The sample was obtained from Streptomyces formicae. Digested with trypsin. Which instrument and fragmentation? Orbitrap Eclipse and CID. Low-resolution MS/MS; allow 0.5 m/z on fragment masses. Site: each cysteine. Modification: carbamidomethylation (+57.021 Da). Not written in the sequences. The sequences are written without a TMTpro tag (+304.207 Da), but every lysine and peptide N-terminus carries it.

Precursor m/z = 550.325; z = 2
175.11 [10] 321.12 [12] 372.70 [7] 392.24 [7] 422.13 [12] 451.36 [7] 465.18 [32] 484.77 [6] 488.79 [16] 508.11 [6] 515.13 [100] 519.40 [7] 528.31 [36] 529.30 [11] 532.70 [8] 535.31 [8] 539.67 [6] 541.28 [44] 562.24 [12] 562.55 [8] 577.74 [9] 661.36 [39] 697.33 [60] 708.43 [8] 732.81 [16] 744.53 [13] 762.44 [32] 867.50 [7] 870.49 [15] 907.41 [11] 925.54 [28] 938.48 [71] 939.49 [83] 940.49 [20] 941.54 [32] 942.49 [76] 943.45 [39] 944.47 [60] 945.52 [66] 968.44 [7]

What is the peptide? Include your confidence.
1) SGLVTYR: confident

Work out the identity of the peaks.
175.11: y1, 321.12: y2-NH3, 392.24: b1, 422.13: y3-NH3, 541.28: precursor-H2O++, 562.24: b3, 661.36: b4, 708.43: y6, 744.53: b5-H2O, 762.44: b5, 907.41: b6-H2O, 925.54: b6

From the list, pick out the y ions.
y1 and y6.

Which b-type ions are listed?
b1, b3, b4, b5 and b6.

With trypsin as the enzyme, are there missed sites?
Missed sites: 0.